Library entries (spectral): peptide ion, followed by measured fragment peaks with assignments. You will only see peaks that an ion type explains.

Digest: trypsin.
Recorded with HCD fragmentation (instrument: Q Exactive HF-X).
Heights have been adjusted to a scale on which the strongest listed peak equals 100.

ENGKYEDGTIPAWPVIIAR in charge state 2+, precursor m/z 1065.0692
175.121 6 y1+
186.126 11 internal GK
226.085 2 b2-H2O+
244.095 2 b2+
246.159 6 y2+
283.107 2 b3-H2O+
301.118 2 b3+
359.244 9 y3+
411.204 7 b4-H2O+
412.190 3 b4-NH3+
429.214 4 b4+
472.330 4 y4+
574.269 10 b5-H2O+
592.279 10 b5+
668.453 35 y6+
703.313 4 b6-H2O+
721.324 7 b6+
818.341 6 b7-H2O+
836.350 12 b7+
854.535 8 y7+
893.378 2 b8+
925.577 3 y8+
976.413 3 b9-H2O+
994.424 4 b9+
1022.627 100 y9+
1056.062 18 parent-H2O++
1056.563 28 parent-NH3++
1079.512 2 a10+
1089.497 11 b10-H2O+
1107.509 13 b10+
1135.711 12 y10+
1236.760 4 y11+
1293.785 19 y12+
1408.812 11 y13+
1443.675 2 b13-H2O+
1461.677 4 b13+
1537.860 10 y14+
1700.921 9 y15+
1701.923 10 y15+ isotope
Est. probability: 0.99

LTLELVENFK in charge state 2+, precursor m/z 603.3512
102.056 4 imm. E
120.082 22 imm. F
129.104 13 y1-H2O+
130.088 8 y1-NH3+
147.115 16 y1+
185.167 5 internal LV-CO
187.146 100 a2+
197.131 39 b2-H2O+
201.126 6 internal VE-CO
213.162 4 internal LV
215.142 98 b2+
229.120 4 internal VE
243.137 46 internal LE
294.185 18 y2+
310.216 32 b3-H2O+
328.226 5 b3+
342.204 5 internal ELV
343.165 6 internal VEN
344.187 13 internal TLE
356.222 12 internal LEL
408.229 28 y3+
429.276 4 a4+
439.259 7 b4-H2O+
457.272 17 b4+
519.262 7 y4-H2O+
520.249 4 y4-NH3+
537.273 41 y4+
636.342 56 y5+
749.428 81 y6+
860.462 14 y7-H2O+
878.472 70 y7+
991.557 75 y8+
1092.608 22 y9+
Est. probability: 0.99

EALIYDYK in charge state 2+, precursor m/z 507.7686
102.057 16 a1+
129.104 78 y1-H2O+
130.088 50 y1-NH3+
136.077 33 imm. Y
147.115 100 y1+
173.094 32 a2+
183.079 19 b2-H2O+
201.090 27 b2+
310.180 97 y2+
392.187 15 internal IYD
425.207 29 y3+
588.273 94 y4+
701.359 45 y5+
814.447 18 y6+
Est. probability: 0.99